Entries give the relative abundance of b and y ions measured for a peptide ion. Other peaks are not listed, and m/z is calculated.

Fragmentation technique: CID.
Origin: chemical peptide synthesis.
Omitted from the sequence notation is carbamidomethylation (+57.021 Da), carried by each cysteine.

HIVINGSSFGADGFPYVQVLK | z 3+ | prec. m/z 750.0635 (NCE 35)
| 260.197 | 20 | [y2]
| 350.219 | 30 | [b3]
| 359.265 | 30 | [y3]
| 423.758 | 140 | [y7++]
| 463.303 | 50 | [b4]
| 478.253 | 30 | [b9++]
| 487.324 | 130 | [y4]
| 497.292 | 60 | [y8++]
| 506.764 | 80 | [b10++]
| 525.803 | 30 | [y9++]
| 542.283 | 50 | [b11++]
| 577.346 | 40 | [b5]
| 583.316 | 20 | [y10++]
| 586.392 | 50 | [y5]
| 599.796 | 70 | [b12++]
| 628.307 | 130 | [b13++]
| 634.367 | 20 | [b6]
| 647.346 | 40 | [y12++]
| 701.841 | 410 | [b14++]
| 720.880 | 30 | [y13++]
| 721.399 | 70 | [b7]
| 808.431 | 60 | [b8]
| 831.899 | 60 | [b16++]
| 846.508 | 1000 | [y7]
| 881.433 | 210 | [b17++]
| 945.463 | 70 | [b18++]
| 955.500 | 50 | [b9]
| 993.577 | 110 | [y8]
| 994.997 | 130 | [b19++]
| 1012.521 | 30 | [b10]
| 1050.598 | 130 | [y9]
| 1051.539 | 240 | [b20++]
| 1083.558 | 20 | [b11]
| 1165.625 | 70 | [y10]
| 1198.585 | 20 | [b12]
| 1236.662 | 10 | [y11]
| 1255.607 | 50 | [b13]
| 1293.684 | 10 | [y12]
| 1402.675 | 60 | [b14]

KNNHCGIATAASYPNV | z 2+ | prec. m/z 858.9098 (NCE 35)
| 329.182 | 480 | [y3]
| 357.188 | 10 | [b3]
| 448.214 | 270 | [b8++]
| 492.245 | 120 | [y4]
| 494.247 | 120 | [b4]
| 534.256 | 20 | [b10++]
| 569.775 | 40 | [b11++]
| 579.277 | 30 | [y5]
| 613.291 | 50 | [b12++]
| 650.314 | 50 | [y6]
| 654.278 | 80 | [b5]
| 680.819 | 40 | [y13++]
| 694.822 | 140 | [b13++]
| 711.299 | 20 | [b6]
| 721.352 | 40 | [y7]
| 743.349 | 80 | [b14++]
| 794.862 | 60 | [y15++]
| 800.370 | 260 | [b15++]
| 822.399 | 80 | [y8]
| 824.383 | 190 | [b7]
| 893.436 | 40 | [y9]
| 895.420 | 130 | [b8]
| 996.468 | 90 | [b9]
| 1063.542 | 20 | [y11]
| 1067.505 | 160 | [b10]
| 1138.542 | 250 | [b11]
| 1223.573 | 20 | [y12]
| 1225.574 | 160 | [b12]
| 1360.631 | 30 | [y13]
| 1388.638 | 1000 | [b13]
| 1474.674 | 10 | [y14]

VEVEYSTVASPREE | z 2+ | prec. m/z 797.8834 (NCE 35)
| 328.187 | 20 | [b3]
| 433.204 | 20 | [y3]
| 457.229 | 40 | [b4]
| 530.257 | 860 | [y4]
| 617.289 | 1000 | [y5]
| 620.293 | 80 | [b5]
| 683.828 | 50 | [y12++]
| 688.326 | 890 | [y6]
| 707.325 | 30 | [b6]
| 724.357 | 50 | [b13++]
| 787.394 | 100 | [y7]
| 808.372 | 40 | [b7]
| 888.442 | 130 | [y8]
| 907.441 | 260 | [b8]
| 975.474 | 200 | [y9]
| 978.478 | 290 | [b9]
| 1065.510 | 230 | [b10]
| 1138.537 | 110 | [y10]
| 1267.580 | 50 | [y11]
| 1318.664 | 30 | [b12]
| 1366.649 | 30 | [y12]

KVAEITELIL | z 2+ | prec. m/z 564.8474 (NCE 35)
| 245.186 | 50 | [y2]
| 299.208 | 10 | [b3]
| 358.270 | 20 | [y3]
| 428.250 | 90 | [b4]
| 442.758 | 230 | [b8++]
| 487.313 | 30 | [y4]
| 499.300 | 1000 | [b9++]
| 541.334 | 150 | [b5]
| 588.360 | 50 | [y5]
| 642.382 | 30 | [b6]
| 701.444 | 20 | [y6]
| 771.425 | 60 | [b7]
| 884.509 | 390 | [b8]
| 997.593 | 160 | [b9]

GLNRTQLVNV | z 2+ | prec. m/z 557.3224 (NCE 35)
| 232.129 | 390 | [y2]
| 331.198 | 110 | [y3]
| 392.227 | 20 | [b7++]
| 441.257 | 170 | [b4]
| 444.282 | 90 | [y4]
| 472.270 | 20 | [y8++]
| 498.783 | 780 | [b9++]
| 528.812 | 20 | [y9++]
| 542.305 | 40 | [b5]
| 572.340 | 20 | [y5]
| 670.363 | 150 | [b6]
| 673.388 | 20 | [y6]
| 783.447 | 270 | [b7]
| 882.516 | 1000 | [b8]
| 943.532 | 20 | [y8]
| 996.559 | 10 | [b9]

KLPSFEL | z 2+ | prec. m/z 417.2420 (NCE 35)
| 132.102 | 190 | [y1]
| 242.186 | 360 | [b2]
| 261.145 | 80 | [y2]
| 339.239 | 100 | [b3]
| 351.695 | 230 | [b6++]
| 408.213 | 720 | [y3]
| 426.271 | 20 | [b4]
| 495.245 | 100 | [y4]
| 573.340 | 200 | [b5]
| 592.298 | 610 | [y5]
| 702.382 | 1000 | [b6]